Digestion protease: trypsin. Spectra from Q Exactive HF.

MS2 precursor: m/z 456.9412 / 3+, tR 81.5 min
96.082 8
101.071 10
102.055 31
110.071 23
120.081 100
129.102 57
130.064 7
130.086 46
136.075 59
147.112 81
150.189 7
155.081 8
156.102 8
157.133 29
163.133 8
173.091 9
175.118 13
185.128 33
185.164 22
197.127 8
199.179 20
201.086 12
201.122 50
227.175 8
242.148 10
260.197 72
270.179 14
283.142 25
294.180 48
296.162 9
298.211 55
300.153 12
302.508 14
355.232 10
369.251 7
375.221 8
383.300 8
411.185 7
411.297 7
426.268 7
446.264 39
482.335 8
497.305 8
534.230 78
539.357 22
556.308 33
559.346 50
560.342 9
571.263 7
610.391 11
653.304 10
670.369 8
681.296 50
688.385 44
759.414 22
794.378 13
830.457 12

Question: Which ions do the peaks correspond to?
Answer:
147.11,y1+
260.20,y2+
375.22,y3+
446.26,y4+
559.35,y5+
688.39,y6+
759.41,y7+
830.46,y8+
185.13,b2+
298.21,b3+
411.30,b4+
539.36,b5+
610.39,b6+
129.10,y1-H2O+
130.09,y1-NH3+
670.37,y6-H2O+
157.13,a2+
383.30,a4+
300.15,internal-LAD
355.23,internal-LLQ
426.27,internal-ALLQ
101.07,immonium Q
102.06,immonium E

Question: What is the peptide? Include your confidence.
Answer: LALLQAAELADIK - 99%

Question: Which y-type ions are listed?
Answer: y1, y2, y3, y4, y5, y6, y7 and y8.

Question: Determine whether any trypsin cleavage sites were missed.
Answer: Missed cleavages: none.